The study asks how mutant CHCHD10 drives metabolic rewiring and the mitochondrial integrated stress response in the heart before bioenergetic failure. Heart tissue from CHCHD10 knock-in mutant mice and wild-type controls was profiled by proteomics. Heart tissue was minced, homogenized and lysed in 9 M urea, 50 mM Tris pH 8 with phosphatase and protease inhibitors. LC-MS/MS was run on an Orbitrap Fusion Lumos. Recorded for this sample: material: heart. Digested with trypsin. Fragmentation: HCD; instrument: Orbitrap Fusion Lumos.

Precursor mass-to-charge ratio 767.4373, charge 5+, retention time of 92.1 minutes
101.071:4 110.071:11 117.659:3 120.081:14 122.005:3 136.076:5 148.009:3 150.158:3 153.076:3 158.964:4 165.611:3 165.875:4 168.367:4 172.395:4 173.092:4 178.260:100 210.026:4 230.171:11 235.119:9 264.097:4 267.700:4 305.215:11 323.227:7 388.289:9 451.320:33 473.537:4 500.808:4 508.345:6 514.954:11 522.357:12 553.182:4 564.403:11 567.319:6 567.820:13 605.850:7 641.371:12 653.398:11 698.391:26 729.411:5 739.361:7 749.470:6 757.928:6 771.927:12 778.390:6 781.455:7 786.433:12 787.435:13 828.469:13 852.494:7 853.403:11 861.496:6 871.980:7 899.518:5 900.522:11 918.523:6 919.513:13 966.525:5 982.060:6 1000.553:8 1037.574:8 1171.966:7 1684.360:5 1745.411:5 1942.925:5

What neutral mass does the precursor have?
3832.150 Da. Working: subtract the proton mass 1.00728 from the m/z, then multiply by 5.

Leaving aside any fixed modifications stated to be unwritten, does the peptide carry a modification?
Yes. The peptide carries the following: a TMTpro tag on the N-terminus, a TMTpro tag on K5, a TMTpro tag on K17 and a TMTpro tag on K22.

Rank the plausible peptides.
(+304.21)-TEQDK(+304.21)ANFLSQQLEEIK(+304.21)HQMAK(+304.21)
Assignment confidence: firm

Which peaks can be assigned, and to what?
- 101.071: imm Q
- 110.071: imm H
- 120.081: imm F
- 305.215: tag ion
- 451.320: y1
- 522.357: y2
- 605.850: b5²⁺
- 641.371: b6²⁺
- 653.398: y3
- 698.391: b7²⁺
- 771.927: b8²⁺
- 778.390: b4
- 781.455: y4
- 828.469: b9²⁺
- 852.494: y9-H2O²⁺
- 861.496: y9²⁺
- 871.980: b10²⁺
- 918.523: y5
- 982.060: y11²⁺
- 1037.574: y12-NH3²⁺

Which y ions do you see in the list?
y1, y2, y3, y4, y5, y9 and y11.

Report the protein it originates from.
Filamin-A-interacting protein 1 (Filip1, Q9CS72), residues 669 to 690.